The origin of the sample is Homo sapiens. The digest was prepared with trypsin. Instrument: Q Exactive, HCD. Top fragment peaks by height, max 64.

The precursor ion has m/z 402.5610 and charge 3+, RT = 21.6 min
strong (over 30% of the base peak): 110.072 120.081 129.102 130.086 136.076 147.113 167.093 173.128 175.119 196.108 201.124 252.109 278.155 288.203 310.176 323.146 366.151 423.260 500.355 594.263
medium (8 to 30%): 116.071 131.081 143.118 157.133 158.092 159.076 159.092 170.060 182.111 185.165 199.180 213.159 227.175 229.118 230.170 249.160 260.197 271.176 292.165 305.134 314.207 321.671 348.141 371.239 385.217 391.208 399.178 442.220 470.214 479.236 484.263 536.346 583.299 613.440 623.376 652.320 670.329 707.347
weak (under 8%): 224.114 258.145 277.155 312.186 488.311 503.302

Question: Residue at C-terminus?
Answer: Residue: lysine (K).

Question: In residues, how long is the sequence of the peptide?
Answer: The peptide has 10 residues.

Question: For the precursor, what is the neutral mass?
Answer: 1204.661 Da [(m/z − 1.00728) × 3].

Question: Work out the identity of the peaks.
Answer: 147.113 is y1 +K | 310.176 is y2 +Y | 423.260 is y3 +L | 536.346 is y4 +L | 623.376 is y5 +S | 583.299 is b5 | 670.329 is b6 +S | 129.102 is y1-H2O | 130.086 is y1-NH3 | 292.165 is y2-H2O | 652.320 is b6-H2O | 143.118 is a2 | 271.176 is a3 | 314.207 is internal SLL | 110.072 is imm. H | 120.081 is imm. F | 136.076 is imm. Y

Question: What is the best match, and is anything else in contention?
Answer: AVQHFSLLYK
Conf.: 99%

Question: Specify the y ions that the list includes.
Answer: y1, y2, y3, y4 and y5.